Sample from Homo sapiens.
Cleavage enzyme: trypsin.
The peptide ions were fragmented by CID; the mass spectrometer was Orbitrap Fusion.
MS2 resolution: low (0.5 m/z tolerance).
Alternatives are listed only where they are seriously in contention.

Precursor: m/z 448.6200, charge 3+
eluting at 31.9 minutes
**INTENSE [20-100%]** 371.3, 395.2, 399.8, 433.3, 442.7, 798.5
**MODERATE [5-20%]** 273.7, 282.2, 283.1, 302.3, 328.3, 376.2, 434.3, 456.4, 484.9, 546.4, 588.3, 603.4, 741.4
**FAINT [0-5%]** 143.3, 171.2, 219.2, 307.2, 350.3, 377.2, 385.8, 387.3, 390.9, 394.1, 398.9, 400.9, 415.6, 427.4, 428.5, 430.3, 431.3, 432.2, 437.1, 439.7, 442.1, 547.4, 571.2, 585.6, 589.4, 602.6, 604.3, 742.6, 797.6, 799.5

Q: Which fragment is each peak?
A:
y1 376.2
y2 433.3
y3 546.4
y3^2+ 273.7
y6 797.6
b4 604.3
b6 798.5
b7^2+ 456.4
b8^2+ 484.9
prec-18^3+ 442.7
y1 isotope 377.2
y2 isotope 434.3
b6 isotope 799.5

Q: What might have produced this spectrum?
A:
  (tmt)-GLFGPPIGK(tmt)	90%